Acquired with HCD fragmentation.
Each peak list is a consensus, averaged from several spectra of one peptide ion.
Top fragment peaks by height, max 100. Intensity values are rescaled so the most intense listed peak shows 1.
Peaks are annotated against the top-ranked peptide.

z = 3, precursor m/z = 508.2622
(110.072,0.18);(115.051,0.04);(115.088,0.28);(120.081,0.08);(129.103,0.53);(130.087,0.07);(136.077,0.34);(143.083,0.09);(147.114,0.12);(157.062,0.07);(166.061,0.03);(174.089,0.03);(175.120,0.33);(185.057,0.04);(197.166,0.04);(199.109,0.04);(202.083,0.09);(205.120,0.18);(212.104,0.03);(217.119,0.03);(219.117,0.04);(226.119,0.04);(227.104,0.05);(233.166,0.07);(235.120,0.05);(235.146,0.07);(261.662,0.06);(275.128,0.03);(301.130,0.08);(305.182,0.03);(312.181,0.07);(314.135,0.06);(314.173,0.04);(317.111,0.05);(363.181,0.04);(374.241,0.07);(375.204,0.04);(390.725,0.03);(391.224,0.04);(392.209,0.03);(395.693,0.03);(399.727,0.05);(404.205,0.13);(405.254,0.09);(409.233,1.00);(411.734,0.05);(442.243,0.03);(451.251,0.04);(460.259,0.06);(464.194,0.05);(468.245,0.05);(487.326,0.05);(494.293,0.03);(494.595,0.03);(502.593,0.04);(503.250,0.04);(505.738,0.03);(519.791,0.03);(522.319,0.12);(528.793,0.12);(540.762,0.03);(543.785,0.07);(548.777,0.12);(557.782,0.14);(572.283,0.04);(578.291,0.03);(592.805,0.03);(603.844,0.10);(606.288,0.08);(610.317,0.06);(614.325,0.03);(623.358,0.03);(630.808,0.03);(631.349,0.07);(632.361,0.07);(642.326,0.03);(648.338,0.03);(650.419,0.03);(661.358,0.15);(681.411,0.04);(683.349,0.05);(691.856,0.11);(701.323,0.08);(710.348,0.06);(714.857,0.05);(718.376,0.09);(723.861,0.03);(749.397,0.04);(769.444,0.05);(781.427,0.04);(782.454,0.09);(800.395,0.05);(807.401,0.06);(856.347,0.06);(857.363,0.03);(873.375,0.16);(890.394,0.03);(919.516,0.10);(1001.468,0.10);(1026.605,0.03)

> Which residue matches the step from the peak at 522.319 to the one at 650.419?
It works out to 128.100, which fits lysine (K) (residue mass 128.095).

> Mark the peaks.
175.120 [y1]; 312.181 [y2]; 409.233 [y3]; 205.120 [y3(2+)]; 522.319 [y4]; 261.662 [y4(2+)]; 650.419 [y5]; 411.734 [y7(2+)]; 603.844 [y10(2+)]; 661.358 [y11(2+)]; 718.376 [y12(2+)]; 202.083 [b2]; 317.111 [b3]; 701.323 [b6]; 873.375 [b8]; 1001.468 [b9]; 557.782 [b10(2+)]; 391.224 [y3-18]; 392.209 [y3-17]; 185.057 [b2-17]; 856.347 [b8-17]; 548.777 [b10-18(2+)]; 174.089 [a2]; 502.593 [p-17(3+)]; 235.120 [PH internal]; 442.243 [LRDG internal]; 110.072 [imm(H)]; 857.363 [b8-17 iso1]

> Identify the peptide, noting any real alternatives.
SNDLRDGDKLPHR (confident)